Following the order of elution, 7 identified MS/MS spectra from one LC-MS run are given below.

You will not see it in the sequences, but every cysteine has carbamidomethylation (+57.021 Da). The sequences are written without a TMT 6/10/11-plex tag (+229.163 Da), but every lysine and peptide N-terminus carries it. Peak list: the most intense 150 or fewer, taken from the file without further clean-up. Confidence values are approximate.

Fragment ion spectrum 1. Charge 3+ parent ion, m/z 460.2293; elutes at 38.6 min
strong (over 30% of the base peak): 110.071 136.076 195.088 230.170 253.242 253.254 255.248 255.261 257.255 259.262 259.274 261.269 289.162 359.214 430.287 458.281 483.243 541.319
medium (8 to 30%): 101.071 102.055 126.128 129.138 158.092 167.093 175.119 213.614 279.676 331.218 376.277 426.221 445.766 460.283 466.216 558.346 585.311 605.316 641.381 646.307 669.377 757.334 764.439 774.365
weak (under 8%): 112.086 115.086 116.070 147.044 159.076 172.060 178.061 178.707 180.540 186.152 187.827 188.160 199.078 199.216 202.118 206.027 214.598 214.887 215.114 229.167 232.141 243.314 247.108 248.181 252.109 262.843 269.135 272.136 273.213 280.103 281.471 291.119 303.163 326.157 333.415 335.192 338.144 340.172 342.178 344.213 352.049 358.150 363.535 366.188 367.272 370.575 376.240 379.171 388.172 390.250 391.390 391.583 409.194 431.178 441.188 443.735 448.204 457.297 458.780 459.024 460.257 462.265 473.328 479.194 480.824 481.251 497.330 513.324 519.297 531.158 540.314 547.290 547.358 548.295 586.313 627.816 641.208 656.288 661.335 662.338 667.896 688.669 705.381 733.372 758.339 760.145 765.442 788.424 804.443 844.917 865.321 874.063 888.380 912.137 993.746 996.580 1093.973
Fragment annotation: 175.119 [y1], 232.141 [y2], 289.162 [y3], 426.221 [y4], 213.614 [y4++], 483.243 [y5], 646.307 [y6], 774.365 [y7], 359.214 [b1], 458.281 [b2], 605.316 [b3], 733.372 [b4], 158.092 [y1-NH3], 215.114 [y2-NH3], 272.136 [y3-NH3], 409.194 [y4-NH3], 466.216 [y5-NH3], 757.334 [y7-NH3], 379.171 [y7-NH3++], 541.319 [b3-CH4SO], 669.377 [b4-CH4SO], 331.218 [a1], 430.287 [a2], 705.381 [a4], 167.093 [int. GH-CO], 195.088 [int. GH], 252.109 [int. GHG], 358.150 [int. YGH], 101.071 [imm Q], 102.055 [imm E], 110.071 [imm H], 112.086 [imm R-NH3], 136.076 [imm Y], 230.170 [whole tag], 126.128 [reporter], 129.138 [reporter], 758.339 [y7-NH3 isotope]
Proposed peptides:
#1 EVM(+15.99)QYGHGGR: firm, 99%
Modifications: oxidation on M3; Precursor mass error: -0.1 ppm; Residues the ladder does not order: none

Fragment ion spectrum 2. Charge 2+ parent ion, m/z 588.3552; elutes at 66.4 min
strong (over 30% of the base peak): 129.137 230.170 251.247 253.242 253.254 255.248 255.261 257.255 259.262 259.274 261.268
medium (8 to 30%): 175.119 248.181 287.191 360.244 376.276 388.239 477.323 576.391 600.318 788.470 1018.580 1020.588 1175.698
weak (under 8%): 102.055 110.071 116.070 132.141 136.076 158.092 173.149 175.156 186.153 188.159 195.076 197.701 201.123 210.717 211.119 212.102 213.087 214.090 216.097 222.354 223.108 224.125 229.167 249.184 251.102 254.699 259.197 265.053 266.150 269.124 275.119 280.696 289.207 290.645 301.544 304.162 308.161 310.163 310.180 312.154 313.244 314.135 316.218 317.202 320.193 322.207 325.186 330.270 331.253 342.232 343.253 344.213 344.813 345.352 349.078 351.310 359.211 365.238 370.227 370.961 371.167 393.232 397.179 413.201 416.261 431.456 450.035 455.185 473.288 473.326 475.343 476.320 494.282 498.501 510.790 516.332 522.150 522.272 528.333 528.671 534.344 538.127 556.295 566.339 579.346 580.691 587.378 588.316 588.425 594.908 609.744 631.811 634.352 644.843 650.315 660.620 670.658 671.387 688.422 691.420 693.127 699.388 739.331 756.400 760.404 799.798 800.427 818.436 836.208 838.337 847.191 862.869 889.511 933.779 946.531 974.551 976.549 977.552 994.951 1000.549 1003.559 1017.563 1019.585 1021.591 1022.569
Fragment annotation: 376.276 [y1], 477.323 [y2], 576.391 [y3], 691.420 [y4], 788.470 [y5], 889.511 [y6], 287.191 [b1], 388.239 [b2], 600.318 [b4], 699.388 [b5], 800.427 [b6], 370.227 [b2-H2O], 259.197 [a1], 360.244 [a2], 579.346 [prec-H2O++], 1175.698 [prec], 230.170 [whole tag], 129.137 [reporter]
Proposed peptides:
#1 GTPDVTK: good, 90%
Modifications: only the fixed ones; Precursor mass error: -0.4 ppm; Residues the ladder does not order: none

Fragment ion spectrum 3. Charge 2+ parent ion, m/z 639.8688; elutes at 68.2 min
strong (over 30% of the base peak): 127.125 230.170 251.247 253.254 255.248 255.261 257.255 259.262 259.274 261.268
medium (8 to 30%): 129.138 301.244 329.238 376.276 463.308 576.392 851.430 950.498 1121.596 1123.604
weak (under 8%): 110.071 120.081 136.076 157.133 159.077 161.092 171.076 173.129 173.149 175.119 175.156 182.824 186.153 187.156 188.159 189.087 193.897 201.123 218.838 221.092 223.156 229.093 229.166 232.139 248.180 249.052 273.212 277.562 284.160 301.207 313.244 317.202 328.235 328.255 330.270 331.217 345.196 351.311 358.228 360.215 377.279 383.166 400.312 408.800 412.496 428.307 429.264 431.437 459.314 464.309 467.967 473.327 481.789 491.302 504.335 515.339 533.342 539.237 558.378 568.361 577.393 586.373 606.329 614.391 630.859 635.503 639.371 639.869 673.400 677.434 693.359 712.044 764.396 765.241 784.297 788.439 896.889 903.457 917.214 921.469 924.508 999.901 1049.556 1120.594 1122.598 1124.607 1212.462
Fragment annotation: 376.276 [y1], 491.302 [y2], 606.329 [y3], 693.359 [y4], 764.396 [y5], 851.430 [y6], 950.498 [y7], 329.238 [b1], 428.307 [b2], 515.339 [b3], 586.373 [b4], 788.439 [b6], 903.457 [b7], 568.361 [b4-H2O], 301.244 [a1], 400.312 [a2], 558.378 [a4], 630.859 [prec-H2O++], 639.869 [prec++], 230.170 [whole tag], 127.125 [reporter], 129.138 [reporter], 377.279 [y1 isotope]
Proposed peptides:
#1 VVSASDDK: firm, 99%
Modifications: only the fixed ones; Precursor mass error: -0.2 ppm; Residues the ladder does not order: none

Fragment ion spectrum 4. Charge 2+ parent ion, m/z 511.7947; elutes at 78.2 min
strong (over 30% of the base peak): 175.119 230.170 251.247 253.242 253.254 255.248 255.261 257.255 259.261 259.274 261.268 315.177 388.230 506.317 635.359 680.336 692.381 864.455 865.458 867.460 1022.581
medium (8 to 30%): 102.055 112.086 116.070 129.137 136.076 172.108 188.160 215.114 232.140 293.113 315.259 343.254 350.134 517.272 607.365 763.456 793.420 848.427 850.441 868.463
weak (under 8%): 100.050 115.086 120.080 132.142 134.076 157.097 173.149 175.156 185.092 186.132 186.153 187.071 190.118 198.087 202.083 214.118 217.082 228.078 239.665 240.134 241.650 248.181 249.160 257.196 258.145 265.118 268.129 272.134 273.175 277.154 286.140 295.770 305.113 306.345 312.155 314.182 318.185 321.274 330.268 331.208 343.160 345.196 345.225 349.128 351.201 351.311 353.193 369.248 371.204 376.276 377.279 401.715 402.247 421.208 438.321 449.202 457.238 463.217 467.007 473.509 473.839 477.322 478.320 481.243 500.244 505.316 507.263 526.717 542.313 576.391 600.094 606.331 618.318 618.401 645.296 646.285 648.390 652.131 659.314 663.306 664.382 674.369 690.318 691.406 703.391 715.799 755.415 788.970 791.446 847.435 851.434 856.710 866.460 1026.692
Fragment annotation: 175.119 [y1], 232.140 [y2], 331.208 [y3], 388.230 [y4], 517.272 [y5], 680.336 [y6], 343.254 [b1], 506.317 [b2], 635.359 [b3], 692.381 [b4], 791.446 [b5], 215.114 [y2-NH3], 314.182 [y3-NH3], 371.204 [y4-NH3], 500.244 [y5-NH3], 663.306 [y6-NH3], 674.369 [b4-H2O], 315.259 [a1], 478.320 [a2], 607.365 [a3], 664.382 [a4], 763.456 [a5], 1022.581 [prec], 214.118 [int. GVG], 268.129 [int. EGV-H2O], 286.140 [int. EGV], 343.160 [int. EGVG], 350.134 [int. YEG], 449.202 [int. YEGV], 102.055 [imm E], 112.086 [imm R-NH3], 136.076 [imm Y], 230.170 [whole tag], 129.137 [reporter]
Proposed peptides:
#1 LYEGVGR: firm, 99%
Modifications: only the fixed ones; Precursor mass error: -1.1 ppm; Residues the ladder does not order: none

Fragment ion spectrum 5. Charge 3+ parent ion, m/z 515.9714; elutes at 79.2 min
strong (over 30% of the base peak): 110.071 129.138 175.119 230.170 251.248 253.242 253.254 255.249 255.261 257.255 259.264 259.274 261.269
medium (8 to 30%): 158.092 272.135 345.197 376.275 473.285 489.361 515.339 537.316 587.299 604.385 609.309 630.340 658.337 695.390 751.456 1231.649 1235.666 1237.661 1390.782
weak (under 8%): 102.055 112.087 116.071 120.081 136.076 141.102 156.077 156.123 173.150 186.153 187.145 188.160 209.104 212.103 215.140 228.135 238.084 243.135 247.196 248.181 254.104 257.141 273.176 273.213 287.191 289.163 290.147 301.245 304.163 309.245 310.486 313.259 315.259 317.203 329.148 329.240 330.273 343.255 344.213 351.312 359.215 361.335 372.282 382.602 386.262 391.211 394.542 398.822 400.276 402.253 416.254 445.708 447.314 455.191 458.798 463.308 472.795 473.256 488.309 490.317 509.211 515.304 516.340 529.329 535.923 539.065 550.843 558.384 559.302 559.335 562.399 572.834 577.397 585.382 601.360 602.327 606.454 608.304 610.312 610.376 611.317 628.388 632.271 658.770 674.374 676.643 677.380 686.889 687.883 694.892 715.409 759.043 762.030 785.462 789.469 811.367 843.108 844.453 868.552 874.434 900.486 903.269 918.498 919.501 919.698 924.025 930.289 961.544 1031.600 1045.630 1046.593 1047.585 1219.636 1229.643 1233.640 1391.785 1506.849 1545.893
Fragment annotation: 175.119 [y1], 289.163 [y2], 473.285 [y4], 602.327 [y5], 715.409 [y6], 844.453 [y7], 601.360 [y8++], 345.197 [b1], 416.254 [b3++], 472.795 [b4++], 537.316 [b5++], 572.834 [b6++], 158.092 [y1-NH3], 272.135 [y2-NH3], 317.203 [a1], 1545.893 [prec], 102.055 [imm E], 112.087 [imm R-NH3], 230.170 [whole tag], 129.138 [reporter]
Proposed peptides:
#1 DKELEALNR: good, 90%
Modifications: only the fixed ones; Precursor mass error: -0.3 ppm; Residues the ladder does not order: none

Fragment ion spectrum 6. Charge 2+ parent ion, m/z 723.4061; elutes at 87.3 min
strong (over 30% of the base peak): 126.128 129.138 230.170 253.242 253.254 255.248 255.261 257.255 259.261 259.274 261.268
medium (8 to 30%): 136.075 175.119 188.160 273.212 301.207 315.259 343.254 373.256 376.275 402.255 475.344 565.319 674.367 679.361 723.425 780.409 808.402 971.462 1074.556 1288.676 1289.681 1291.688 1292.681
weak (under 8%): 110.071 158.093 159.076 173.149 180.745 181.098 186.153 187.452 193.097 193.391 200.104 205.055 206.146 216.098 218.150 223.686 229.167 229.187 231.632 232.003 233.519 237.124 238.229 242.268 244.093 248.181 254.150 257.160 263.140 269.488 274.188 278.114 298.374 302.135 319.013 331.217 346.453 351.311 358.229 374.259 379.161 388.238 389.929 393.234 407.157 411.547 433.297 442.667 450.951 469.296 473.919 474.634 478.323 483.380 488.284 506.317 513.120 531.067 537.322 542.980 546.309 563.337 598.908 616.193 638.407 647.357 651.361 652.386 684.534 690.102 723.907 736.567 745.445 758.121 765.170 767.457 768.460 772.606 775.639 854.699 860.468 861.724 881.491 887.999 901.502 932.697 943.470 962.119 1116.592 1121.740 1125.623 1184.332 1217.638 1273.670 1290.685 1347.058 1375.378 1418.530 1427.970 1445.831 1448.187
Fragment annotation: 376.275 [y1], 475.344 [y2], 638.407 [y3], 767.457 [y4], 881.491 [y5], 301.207 [b1], 402.255 [b2], 565.319 [b3], 679.361 [b4], 808.402 [b5], 971.462 [b6], 273.212 [a1], 537.322 [a3], 780.409 [a5], 943.470 [a6], 136.075 [imm Y], 230.170 [whole tag], 126.128 [reporter], 129.138 [reporter], 768.460 [y4 isotope]
Proposed peptides:
#1 ATYNEYVK: good, 90%
Modifications: only the fixed ones; Precursor mass error: +0.6 ppm; Residues the ladder does not order: none
Further peaks fit a co-eluting peptide: TGSAQVSVDVVR, 2+, precursor 723.91. Ions: 175.119 [y1], 274.188 [y2], 373.256 [y3], 388.238 [b2], 488.284 [y4], 546.309 [b4], 674.367 [b5], 860.468 [b7], 1074.556 [b9], 1116.592 [y11]

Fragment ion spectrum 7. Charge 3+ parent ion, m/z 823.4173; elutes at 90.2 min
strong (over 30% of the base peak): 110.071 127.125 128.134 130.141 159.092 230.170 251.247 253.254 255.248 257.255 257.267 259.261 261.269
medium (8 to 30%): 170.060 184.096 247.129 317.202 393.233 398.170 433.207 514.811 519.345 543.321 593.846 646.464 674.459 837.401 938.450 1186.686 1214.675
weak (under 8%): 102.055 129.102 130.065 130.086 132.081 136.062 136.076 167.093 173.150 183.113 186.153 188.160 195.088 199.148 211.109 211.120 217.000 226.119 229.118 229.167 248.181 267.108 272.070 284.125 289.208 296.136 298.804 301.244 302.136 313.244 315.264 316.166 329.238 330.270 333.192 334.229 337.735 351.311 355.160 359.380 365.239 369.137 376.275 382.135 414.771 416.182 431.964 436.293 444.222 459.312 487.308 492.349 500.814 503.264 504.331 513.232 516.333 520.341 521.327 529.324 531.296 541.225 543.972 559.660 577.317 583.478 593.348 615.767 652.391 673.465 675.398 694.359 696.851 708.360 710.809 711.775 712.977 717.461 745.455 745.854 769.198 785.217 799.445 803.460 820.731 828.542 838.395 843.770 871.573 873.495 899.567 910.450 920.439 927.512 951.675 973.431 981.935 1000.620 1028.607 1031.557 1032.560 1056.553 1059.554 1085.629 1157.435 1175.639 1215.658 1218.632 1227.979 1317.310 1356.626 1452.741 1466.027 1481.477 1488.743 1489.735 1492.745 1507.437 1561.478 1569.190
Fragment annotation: 376.275 [y1], 504.331 [y2], 675.398 [y4], 803.460 [y5], 393.233 [b1], 577.317 [b3], 708.360 [b4], 837.401 [b5], 938.450 [b6], 487.308 [y2-NH3], 920.439 [b6-H2O], 365.239 [a1], 910.450 [a6], 102.055 [imm E], 110.071 [imm H], 136.076 [imm Y], 230.170 [whole tag], 127.125 [reporter], 128.134 [reporter], 130.141 [reporter]
Proposed peptides:
#1 YPSMETHGELQYQGNQK: good, 90%
Modifications: only the fixed ones; Precursor mass error: +3.8 ppm; Residues the ladder does not order: P2-S3, H7-Y12, G14-N15

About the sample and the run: The sample comes from Mytilus galloprovincialis. Protein extraction, acetone precipitation, TCEP reduction, iodoacetamide alkylation, trypsin digestion, TMT10plex labelling, multiplexing and pre-fractionation into 8 fractions; LC-ESI-MS/MS on an LTQ Orbitrap Elite. Conditions of this sample: material: oocytes; multiplexed conditions: seawater control, DMSO 1.5 M, ethylene glycol 1.5 M, each cryoprotectant with flash freezing or monitored slow freezing; fraction: 3. Digestion enzyme: trypsin. The mass spectrometer was LTQ Orbitrap Elite.